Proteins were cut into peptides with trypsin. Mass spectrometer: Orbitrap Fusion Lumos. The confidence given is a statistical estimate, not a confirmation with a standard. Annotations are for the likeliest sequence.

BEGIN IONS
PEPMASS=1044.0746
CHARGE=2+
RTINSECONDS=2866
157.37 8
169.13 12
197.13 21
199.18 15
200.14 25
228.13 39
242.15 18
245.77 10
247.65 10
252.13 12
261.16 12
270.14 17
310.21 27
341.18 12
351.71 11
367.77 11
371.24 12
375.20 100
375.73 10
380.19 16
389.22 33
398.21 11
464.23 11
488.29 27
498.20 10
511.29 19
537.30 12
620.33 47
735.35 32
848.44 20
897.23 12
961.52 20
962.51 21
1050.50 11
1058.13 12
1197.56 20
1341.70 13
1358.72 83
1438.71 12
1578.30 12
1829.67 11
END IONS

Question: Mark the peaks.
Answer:
ion	m/z
y6	620.33
y7 +D	735.35
y8 +I	848.44
y9 +I	961.52
y13	1358.72
b2 +NL	228.13
b3 +F	375.20
b4 +L	488.29
a2	200.14
int LQ	242.15
int LF	261.16
int FLQ	389.22
int PNSV	398.21
int PNSVI	511.29

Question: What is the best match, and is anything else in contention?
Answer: NLFLQIPNSVIIDGVDTTK (confidence 99%)

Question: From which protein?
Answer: Hypothetical lipoprotein (Fjoh_0764, A5FLX3), residues 351 to 369.